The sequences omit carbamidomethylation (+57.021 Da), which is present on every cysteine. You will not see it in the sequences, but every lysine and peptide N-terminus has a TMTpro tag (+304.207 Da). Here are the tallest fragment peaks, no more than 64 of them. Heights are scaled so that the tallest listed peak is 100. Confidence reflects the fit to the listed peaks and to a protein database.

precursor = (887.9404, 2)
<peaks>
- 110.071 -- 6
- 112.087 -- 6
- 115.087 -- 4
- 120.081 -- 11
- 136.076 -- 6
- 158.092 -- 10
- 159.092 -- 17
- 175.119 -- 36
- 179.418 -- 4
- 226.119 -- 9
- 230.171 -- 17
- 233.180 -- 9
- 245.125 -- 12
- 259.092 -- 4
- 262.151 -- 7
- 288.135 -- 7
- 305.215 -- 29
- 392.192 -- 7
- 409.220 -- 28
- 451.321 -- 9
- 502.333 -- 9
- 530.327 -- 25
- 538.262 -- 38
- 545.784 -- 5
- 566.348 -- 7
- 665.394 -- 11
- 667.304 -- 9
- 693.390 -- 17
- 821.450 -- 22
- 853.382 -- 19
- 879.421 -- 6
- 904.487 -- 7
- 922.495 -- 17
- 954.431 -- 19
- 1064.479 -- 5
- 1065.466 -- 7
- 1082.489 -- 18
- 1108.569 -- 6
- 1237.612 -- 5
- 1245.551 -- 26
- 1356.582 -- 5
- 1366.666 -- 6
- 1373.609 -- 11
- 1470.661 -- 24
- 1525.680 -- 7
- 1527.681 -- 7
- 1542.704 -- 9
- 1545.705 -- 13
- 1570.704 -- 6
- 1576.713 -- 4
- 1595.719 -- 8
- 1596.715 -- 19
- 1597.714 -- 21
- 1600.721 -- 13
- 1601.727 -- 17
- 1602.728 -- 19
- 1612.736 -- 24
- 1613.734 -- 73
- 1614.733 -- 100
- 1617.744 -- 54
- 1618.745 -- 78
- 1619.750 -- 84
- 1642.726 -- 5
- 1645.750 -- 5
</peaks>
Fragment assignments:
175.12	y1 +R
262.15	y2 +S
409.22	y3 +F
538.26	y4 +E
667.30	y5 +E
853.38	y6 +W
954.43	y7 +T
1082.49	y8 +Q
1245.55	y9 +Y
1373.61	y10 +Q
530.33	b2 +PQ
693.39	b3 +Y
821.45	b4 +Q
922.50	b5 +T
1108.57	b6 +W
1237.61	b7 +E
1366.67	b8 +E
158.09	y1-NH3
245.13	y2-NH3
392.19	y3-NH3
1064.48	y8-H2O
1065.47	y8-NH3
1356.58	y10-NH3
904.49	b5-H2O
502.33	a2
665.39	a3
879.42	precursor-NH3^2
112.09	immonium R-NH3
120.08	immonium F
136.08	immonium Y
159.09	immonium W
305.22	whole tag
Putative peptide: PQYQTWEEFSR (prob. 0.99)
Theoretical neutral mass: 1773.8647 Da
Intensity explained: 40%
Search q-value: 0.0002
Protein: Signal recognition particle 9 kDa protein (SRP9, P49458)
Location: 2-12
Observed mass: 1773.866 Da
Residues the ladder does not order: none

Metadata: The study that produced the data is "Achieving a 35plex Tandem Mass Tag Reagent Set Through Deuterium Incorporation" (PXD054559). The sample was taken from Homo sapiens. The protein sample was treated with trypsin for digestion. Fragmented by HCD.